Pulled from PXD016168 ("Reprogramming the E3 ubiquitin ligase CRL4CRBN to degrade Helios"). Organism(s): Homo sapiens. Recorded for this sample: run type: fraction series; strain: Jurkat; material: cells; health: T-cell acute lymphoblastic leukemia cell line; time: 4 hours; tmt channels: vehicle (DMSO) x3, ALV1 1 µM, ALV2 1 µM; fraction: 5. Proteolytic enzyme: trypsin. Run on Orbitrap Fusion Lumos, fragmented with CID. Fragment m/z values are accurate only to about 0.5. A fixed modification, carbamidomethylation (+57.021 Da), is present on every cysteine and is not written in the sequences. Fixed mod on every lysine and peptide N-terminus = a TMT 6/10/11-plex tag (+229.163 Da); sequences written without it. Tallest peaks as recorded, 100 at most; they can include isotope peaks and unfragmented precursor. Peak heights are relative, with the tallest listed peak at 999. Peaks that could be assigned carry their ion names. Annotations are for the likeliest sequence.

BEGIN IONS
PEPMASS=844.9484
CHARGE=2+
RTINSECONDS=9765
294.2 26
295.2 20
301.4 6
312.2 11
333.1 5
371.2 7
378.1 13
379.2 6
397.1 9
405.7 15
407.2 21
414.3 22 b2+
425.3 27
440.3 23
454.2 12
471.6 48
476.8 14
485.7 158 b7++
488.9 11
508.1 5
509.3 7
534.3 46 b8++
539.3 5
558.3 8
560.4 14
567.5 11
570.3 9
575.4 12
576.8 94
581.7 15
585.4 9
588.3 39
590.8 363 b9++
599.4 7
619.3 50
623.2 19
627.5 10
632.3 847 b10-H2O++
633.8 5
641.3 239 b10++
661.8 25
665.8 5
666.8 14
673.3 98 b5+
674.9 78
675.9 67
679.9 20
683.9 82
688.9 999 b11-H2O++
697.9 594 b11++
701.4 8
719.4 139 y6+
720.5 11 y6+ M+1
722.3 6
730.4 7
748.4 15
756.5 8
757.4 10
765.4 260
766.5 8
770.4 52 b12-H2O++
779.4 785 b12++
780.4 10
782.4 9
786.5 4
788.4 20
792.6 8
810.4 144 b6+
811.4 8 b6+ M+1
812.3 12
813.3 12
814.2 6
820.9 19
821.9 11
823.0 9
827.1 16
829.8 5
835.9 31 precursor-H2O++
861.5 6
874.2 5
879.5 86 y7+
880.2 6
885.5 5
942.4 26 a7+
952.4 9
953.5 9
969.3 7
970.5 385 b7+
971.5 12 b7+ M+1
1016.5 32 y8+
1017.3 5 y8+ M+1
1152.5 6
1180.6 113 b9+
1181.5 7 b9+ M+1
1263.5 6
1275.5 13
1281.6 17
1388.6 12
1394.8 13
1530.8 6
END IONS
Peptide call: ALGSDHCPITLYL
Reliability: firm, 99%
PTMs: only the fixed ones; Molecular formula: C73[13C]4H122N17[15N]O22S; Theoretical neutral mass: 1687.8806 Da; Matched intensity: 78%; Source protein: DNA repair nuclease/redox regulator APEX1 (APEX1, P27695); Protein's organism: Homo sapiens; Measured neutral mass: 1687.882 Da; Specificity: one end was not made by the enzyme; Order taken from the database: A1-L2, G3-D5